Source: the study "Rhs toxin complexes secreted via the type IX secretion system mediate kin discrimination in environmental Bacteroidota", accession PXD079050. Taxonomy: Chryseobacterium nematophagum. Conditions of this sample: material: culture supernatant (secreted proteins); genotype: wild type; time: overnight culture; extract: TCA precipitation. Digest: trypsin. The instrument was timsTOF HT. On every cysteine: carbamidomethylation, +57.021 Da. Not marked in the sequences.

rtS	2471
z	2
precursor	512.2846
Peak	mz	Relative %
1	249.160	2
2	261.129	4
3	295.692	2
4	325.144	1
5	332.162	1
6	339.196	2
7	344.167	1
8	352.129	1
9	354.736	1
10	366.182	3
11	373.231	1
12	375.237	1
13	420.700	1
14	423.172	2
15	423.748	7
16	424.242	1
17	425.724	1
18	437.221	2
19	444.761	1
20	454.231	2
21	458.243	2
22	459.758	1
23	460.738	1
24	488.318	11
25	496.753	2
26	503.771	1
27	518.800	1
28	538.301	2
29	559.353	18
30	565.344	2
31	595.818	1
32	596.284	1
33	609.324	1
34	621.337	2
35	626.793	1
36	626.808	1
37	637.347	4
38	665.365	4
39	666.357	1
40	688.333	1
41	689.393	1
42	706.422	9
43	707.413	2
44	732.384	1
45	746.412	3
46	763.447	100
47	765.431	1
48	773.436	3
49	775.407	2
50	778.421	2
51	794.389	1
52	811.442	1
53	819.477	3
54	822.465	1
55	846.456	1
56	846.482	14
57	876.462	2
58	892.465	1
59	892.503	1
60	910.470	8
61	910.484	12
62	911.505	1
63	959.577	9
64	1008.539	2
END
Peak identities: 261.13 b2 | 375.24 y3 | 423.17 internal-M[Oxidation]GFA | 488.32 y4 | 503.77 precursor-NH3++ | 559.35 y5 | 689.39 y6-NH3 | 706.42 y6 | 732.38 b7-H2O | 746.41 y7-NH3 | 763.45 y7 | 846.48 y8-CH4SO | 892.47 y8-H2O | 910.48 y8
Likeliest peptide: LM[Oxidation]GFALTVR
Reliability: confident
Modifications: oxidation on M2 | Chemical formula: C46H78N12O12S | Error: -3.6 ppm | Measured neutral mass: 1022.555 Da | Stretches of unproven order: T7-R9